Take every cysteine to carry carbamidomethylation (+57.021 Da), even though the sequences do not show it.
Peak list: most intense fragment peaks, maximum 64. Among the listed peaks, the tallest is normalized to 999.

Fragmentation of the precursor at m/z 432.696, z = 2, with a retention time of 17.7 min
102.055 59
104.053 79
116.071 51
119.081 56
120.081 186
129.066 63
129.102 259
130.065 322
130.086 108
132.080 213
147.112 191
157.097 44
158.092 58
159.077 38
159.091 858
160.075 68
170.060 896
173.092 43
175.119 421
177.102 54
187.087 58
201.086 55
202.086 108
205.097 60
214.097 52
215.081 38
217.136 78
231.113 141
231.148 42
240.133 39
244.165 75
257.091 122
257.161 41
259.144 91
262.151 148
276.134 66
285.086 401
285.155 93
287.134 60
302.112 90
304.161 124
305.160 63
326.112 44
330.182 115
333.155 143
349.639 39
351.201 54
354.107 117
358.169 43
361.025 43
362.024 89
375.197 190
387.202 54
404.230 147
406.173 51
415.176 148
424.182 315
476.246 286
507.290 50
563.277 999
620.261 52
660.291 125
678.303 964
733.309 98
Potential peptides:
- WDSTAER - 99%
Modifications: none; Molecular formula: C36H53N11O14; Explained intensity: 46%; Bond coverage: 6 of 6; From protein: UBX domain-containing protein (AXG93_2490s1380, A0A176W5N8)
Fragment annotation: imm. E (102.06), y1-NH3 (158.09), imm. W (159.09), internal-TA (173.09), y1 (175.12), internal-AE (201.09), y2-NH3 (287.13), b2 (302.11), y2 (304.16), y3-NH3 (358.17), y3 (375.20), p-NH3^2 (424.18), y4 (476.25), y5 (563.28), y6-H2O (660.29), y6 (678.30)

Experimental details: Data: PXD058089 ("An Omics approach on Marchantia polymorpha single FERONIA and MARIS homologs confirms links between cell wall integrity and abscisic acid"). This sample is of Marchantia polymorpha origin. Experimental condition: run type: fraction series; material: thallus with rhizoids; pooled conditions: Tak-1, Tak-2, Mpfer-1, Mpmri-1; extract: strong cation exchange fractionation; fraction: SCX fraction 6. The sample was digested using trypsin. MS/MS on Q Exactive Plus, fragmentation by HCD.